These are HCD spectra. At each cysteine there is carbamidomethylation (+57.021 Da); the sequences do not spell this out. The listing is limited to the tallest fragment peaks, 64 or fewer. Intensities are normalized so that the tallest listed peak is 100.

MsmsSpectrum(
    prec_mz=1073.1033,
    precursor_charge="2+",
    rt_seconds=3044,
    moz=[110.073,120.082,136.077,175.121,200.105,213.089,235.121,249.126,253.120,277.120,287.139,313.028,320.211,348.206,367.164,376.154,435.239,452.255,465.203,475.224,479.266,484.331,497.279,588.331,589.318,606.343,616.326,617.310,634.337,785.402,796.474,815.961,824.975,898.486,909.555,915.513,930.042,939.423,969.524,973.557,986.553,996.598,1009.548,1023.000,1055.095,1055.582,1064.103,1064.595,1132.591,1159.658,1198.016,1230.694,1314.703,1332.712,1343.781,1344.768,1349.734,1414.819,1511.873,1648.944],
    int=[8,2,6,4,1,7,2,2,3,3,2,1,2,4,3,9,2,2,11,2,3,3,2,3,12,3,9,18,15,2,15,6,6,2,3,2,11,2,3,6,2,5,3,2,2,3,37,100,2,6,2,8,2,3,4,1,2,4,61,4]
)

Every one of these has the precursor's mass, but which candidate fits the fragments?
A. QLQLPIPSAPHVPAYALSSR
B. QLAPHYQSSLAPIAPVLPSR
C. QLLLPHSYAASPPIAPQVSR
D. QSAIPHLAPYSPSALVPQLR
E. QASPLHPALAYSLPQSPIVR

E, which is QASPLHPALAYSLPQSPIVR.

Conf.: 0.99
Fragment matches:
- 110.073: imm. H
- 136.077: imm. Y
- 175.121: y1
- 200.105: b2
- 235.121: int HP
- 287.139: b3
- 348.206: int PLH
- 367.164: b4-NH3
- 435.239: int SPLH
- 479.266: b5-H2O
- 484.331: y4
- 497.279: b5
- 606.343: a6
- 616.326: b6-H2O
- 617.310: b6-NH3
- 634.337: b6
- 785.402: b8-NH3
- 796.474: y7
- 815.961: y15-H2O++
- 824.975: y15++
- 898.486: b9-NH3
- 909.555: y8
- 915.513: b9
- 930.042: y17++
- 969.524: b10-NH3
- 973.557: y18++
- 986.553: b10
- 996.598: y9
- 1064.103: parent-H2O++
- 1064.595: parent-NH3++
- 1132.591: b11-NH3
- 1159.658: y10
- 1230.694: y11
- 1332.712: b13-NH3
- 1343.781: y12
- 1349.734: b13
- 1414.819: y13
- 1511.873: y14
- 1648.944: y15